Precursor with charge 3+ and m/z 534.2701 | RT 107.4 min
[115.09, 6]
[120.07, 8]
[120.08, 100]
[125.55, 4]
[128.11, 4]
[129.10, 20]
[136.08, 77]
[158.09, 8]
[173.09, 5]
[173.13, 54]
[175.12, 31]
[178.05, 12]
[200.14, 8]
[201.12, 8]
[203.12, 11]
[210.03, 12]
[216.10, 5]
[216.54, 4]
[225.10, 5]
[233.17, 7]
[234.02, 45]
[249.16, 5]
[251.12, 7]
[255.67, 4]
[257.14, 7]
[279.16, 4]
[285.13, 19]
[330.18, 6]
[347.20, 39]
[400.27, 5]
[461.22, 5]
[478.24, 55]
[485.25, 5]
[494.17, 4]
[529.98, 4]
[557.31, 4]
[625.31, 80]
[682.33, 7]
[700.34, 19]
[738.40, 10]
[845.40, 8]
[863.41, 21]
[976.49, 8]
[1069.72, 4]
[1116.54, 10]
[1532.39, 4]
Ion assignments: {"y1 +R": 175.12, "y3 +AT": 347.20, "y4 +M": 478.24, "y5 +F": 625.31, "y6 +L": 738.40, "y9 +SQY": 1116.54, "b2 +TV": 201.12, "b4 +FH": 485.25, "b6 +SQ": 700.34, "b7 +Y": 863.41, "b8 +L": 976.49, "y1-NH3": 158.09, "y4-NH3": 461.22, "b3-H2O": 330.18, "b6-H2O": 682.33, "b7-H2O": 845.40, "a2": 173.13, "int(AT)": 173.09, "int(SQ)": 216.10, "int(HS)": 225.10, "int(FH-CO)": 257.14, "int(FH)": 285.13, "immonium F": 120.08, "immonium Y": 136.08}
Top candidate: TVFHSQYLFMATR (99%)
Matched intensity: 76% | Species: Leishmania tarentolae | Measured neutral mass: 1599.788 Da | Order not shown by the fragments: T1-V2, F3-H4, S5-Q6, A11-T12

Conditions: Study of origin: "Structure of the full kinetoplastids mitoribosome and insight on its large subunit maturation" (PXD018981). Organisms in this study: Leishmania tarentolae and Trypanosoma cruzi cruzi. The proteins underwent trypsin digestion. Spectra were recorded on Q Exactive using HCD fragmentation.